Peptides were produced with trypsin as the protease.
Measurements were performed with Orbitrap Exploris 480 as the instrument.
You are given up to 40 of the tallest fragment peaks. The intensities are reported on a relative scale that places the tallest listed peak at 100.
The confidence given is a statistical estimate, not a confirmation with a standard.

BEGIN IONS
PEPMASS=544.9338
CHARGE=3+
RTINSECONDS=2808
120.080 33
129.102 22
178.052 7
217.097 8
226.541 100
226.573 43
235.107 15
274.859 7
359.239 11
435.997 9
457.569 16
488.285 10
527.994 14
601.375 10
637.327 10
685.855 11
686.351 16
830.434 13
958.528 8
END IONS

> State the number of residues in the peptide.
It has 14 residues.

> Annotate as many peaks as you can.
| m/z | ion |
|---|---|
| 120.08 | Imm-F |
| 235.11 | a2 |
| 359.24 | y3 |
| 457.57 | y12^3 |
| 488.29 | y4 |
| 601.38 | y5 |
| 637.33 | y11^2 |
| 685.86 | y12^2 |
| 686.35 | y12^2 M+1 |
| 830.43 | y7 |
| 958.53 | y8 |

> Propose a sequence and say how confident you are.
FDPGEEKNDLELAR
Match confidence: near certain, 99%
Other contenders: none